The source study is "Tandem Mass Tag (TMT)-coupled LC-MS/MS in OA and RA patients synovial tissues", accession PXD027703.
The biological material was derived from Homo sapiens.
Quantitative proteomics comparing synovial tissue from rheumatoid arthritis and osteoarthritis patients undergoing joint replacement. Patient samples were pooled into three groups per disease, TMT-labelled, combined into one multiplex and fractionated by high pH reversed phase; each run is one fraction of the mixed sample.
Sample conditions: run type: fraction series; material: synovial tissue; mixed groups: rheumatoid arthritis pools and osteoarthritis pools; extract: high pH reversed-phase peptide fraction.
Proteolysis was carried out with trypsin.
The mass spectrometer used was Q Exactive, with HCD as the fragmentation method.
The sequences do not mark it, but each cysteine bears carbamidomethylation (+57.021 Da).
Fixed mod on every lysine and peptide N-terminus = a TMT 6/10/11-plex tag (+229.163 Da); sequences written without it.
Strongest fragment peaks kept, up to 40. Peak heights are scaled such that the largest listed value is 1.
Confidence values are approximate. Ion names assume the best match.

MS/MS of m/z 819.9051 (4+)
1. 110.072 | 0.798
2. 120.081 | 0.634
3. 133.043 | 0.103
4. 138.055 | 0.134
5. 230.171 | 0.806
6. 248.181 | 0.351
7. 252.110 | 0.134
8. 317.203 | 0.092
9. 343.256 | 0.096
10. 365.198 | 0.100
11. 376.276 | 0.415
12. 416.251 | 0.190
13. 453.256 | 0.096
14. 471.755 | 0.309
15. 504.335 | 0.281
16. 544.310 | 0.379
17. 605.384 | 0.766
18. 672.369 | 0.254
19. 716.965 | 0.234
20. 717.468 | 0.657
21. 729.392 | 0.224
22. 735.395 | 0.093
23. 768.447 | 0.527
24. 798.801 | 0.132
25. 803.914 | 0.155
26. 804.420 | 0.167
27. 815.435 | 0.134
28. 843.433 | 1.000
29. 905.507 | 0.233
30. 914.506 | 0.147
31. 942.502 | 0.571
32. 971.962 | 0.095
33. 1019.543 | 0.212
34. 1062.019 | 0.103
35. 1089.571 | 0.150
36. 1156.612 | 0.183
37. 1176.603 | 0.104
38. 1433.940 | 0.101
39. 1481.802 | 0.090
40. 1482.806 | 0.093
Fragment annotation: {"376.276": "y1", "504.335": "y2", "605.384": "y3", "768.447": "y4", "905.507": "y5", "453.256": "y5^2", "1019.543": "y6", "1156.612": "y7", "735.395": "y10^2", "803.914": "y11^2", "416.251": "b1", "544.310": "b2", "672.369": "b3", "729.392": "b4", "843.433": "b5", "942.502": "b6", "1089.571": "b7", "1176.603": "b8", "815.435": "a5", "914.506": "a6", "252.110": "internal HN", "110.072": "immonium H", "120.081": "immonium F", "133.043": "immonium C(cam)", "230.171": "cleaved tag", "804.420": "y11^2 isotope"}
Likeliest peptide: WQQGNVFSCSVM(+15.99)HEALHNHYTQK picked at isotope +1 (confidence 90%)
PTMs: oxidation on M12
Matched intensity: 77%
Bonds covered: 17 of 22
Measured neutral mass: 3275.591 Da (M+1 peak)
Order not shown by the fragments: C9-M12, E14-L16